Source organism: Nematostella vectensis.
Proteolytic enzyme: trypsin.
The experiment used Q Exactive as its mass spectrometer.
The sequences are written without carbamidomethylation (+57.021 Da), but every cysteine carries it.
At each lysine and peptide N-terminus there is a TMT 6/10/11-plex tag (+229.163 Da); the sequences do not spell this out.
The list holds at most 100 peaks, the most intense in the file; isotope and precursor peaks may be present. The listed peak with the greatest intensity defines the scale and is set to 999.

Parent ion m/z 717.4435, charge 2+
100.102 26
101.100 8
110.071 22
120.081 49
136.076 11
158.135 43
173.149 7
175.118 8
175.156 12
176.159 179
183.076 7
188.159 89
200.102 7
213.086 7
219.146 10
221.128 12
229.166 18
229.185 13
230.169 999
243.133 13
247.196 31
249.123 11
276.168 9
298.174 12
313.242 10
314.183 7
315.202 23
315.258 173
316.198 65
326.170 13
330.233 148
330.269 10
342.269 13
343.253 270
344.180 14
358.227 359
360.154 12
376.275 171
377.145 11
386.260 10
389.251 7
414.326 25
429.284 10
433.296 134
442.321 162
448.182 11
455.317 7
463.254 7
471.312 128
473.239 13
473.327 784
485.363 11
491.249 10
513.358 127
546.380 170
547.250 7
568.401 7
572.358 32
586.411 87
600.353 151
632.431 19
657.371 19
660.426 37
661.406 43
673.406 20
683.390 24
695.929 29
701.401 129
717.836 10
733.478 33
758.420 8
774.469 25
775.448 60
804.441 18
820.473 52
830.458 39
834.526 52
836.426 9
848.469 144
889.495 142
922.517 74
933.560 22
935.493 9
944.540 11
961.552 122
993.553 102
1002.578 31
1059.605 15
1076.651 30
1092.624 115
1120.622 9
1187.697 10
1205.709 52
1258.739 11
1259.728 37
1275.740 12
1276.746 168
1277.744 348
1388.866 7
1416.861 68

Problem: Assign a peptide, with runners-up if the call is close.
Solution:
- QLETFLPK	99%

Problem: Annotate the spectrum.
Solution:
Imm-F: 120.081
whole tag: 230.169
internal LET-H2O: 326.170
a1: 330.233
internal LET: 344.180
b1: 358.227
y1: 376.275
y2-H2O: 455.317
b2: 471.312
y2: 473.327
internal LETF: 491.249
y3-H2O: 568.401
a3: 572.358
y3: 586.411
b3: 600.353
a4: 673.406
b4-H2O: 683.390
b4: 701.401
y4: 733.478
a5: 820.473
b5-H2O: 830.458
y5: 834.526
b5: 848.469
a6: 933.560
b6: 961.552
y7: 1076.651

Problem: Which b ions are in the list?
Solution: b1, b2, b3, b4, b5 and b6.

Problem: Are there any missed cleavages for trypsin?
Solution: It has none.

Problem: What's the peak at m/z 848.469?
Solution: At m/z 848.469: b5, corresponding to the first 5 residues (QLETF), charge 1+.

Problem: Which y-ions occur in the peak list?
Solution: y1, y2, y3, y4, y5 and y7.